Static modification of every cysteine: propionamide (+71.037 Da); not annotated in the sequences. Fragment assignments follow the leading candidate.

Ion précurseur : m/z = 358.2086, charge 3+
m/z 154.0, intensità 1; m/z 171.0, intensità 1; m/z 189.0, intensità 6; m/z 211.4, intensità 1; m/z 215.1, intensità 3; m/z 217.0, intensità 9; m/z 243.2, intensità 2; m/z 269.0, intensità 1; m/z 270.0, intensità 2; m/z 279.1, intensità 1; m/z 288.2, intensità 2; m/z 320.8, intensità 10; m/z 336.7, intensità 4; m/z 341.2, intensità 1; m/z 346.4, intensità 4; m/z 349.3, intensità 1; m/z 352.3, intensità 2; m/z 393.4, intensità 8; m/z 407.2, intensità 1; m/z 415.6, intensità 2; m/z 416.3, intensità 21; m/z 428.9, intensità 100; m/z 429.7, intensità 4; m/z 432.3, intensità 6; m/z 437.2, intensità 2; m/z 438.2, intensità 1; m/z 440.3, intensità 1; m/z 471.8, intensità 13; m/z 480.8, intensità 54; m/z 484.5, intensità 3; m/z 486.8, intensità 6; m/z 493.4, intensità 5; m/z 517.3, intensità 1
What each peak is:
428.9 → y(7)++
493.4 → y(8)++ +E
217.0 → b(2)+ +SE
189.0 → a(2)+
Proposed sequence: SEAIRDLIR
Reliability: very strong, 99%
Next best: none found
Mods: none; Molecular formula: C45H81N15O15; Calculated mass: 1071.6037 Da; Explained intensity: 43%; Backbone bonds with an ion: 2 of 8; Measured neutral mass: 1071.604 Da; Residues the ladder does not order: A3-R9

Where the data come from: Experimental condition: run type: fraction series; organism: Methanosaeta and Candidatus Velamenicoccus archaeovorus (enrichment culture); material: cells; medium: methanogenic medium with limonene as carbon source; fraction: gel slice 10. Protease: trypsin. The fragmentation method was CID, and the measurements were made on LTQ Orbitrap Velos. Low-resolution MS/MS; allow 0.5 m/z on fragment masses.